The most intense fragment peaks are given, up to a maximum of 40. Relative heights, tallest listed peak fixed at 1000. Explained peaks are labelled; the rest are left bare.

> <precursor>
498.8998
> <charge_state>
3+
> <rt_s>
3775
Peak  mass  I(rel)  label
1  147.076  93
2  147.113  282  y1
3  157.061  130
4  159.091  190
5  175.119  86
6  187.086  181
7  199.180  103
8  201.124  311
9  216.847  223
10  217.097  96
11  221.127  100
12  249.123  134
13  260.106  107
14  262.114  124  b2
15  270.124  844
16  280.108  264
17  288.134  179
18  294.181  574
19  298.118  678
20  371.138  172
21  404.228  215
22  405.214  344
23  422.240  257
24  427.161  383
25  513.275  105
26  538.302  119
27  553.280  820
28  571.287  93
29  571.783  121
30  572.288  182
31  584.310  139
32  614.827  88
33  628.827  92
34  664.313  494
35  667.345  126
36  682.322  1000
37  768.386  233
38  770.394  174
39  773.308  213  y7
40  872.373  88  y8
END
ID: FNLTFVSHDGDDK
How sure: 90%
Close rivals: nothing close
Modifications: none
Matched intensity: 7%
Cleavages seen: 4 of 12
Species: Bos taurus
Observed mass: 1493.678 Da
Stretches of unproven order: F1-N2, L3-F5, S7-D12

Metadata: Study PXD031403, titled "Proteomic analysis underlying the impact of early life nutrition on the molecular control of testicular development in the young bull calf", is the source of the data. This one is from Bos taurus. Proteolysis: trypsin. Run on Q Exactive, fragmented with HCD.